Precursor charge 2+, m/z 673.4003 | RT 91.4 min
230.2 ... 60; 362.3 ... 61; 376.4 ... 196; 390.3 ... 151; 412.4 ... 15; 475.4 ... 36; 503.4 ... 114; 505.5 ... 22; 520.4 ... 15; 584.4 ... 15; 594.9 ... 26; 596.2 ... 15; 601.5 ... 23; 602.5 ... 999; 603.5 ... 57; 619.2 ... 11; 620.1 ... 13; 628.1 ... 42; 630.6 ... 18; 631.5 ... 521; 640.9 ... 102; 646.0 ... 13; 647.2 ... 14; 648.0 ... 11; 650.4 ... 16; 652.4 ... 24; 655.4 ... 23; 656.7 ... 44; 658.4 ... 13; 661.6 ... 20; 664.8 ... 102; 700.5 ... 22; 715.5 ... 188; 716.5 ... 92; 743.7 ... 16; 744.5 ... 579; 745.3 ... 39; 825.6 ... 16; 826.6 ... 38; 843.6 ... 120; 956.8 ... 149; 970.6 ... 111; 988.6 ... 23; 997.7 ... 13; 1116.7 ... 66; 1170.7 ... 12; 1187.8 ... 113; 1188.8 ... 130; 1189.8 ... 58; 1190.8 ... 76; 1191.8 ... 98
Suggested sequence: [TMT6plex]-C[Carbamidomethyl]LQIPEK[TMT6plex] (prob. 0.99)
Formula: C54[13C]8H106N12[15N]2O16S | Monoisotopic mass: 1344.7841 Da | Backbone bonds with an ion: 6 of 6 | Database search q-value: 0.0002 | From protein: Mitotic checkpoint serine/threonine-protein kinase BUB1 beta (BUB1B, O60566) | Protein positions: 700-706 | Order not fixed by the main ion series: none
What each peak is: 362.3 (a(1)), 376.4 (y(1)), 390.3 (b(1)), 475.4 (a(2)), 503.4 (b(2)), 505.5 (y(2)), 602.5 (y(3)), 631.5 (b(3)), 664.8 (prec-H2O++), 715.5 (y(4)), 716.5 (y(4) isotope), 744.5 (b(4)), 825.6 (y(5)-H2O), 826.6 (y(5)-NH3), 843.6 (y(5)), 956.8 (y(6)), 970.6 (b(6))

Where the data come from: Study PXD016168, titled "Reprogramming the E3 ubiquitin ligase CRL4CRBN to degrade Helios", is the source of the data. The biological material was derived from Homo sapiens. Digestion of the proteins employed trypsin. MS/MS on Orbitrap Fusion Lumos, fragmentation by CID. Fragment m/z values are accurate only to about 0.5.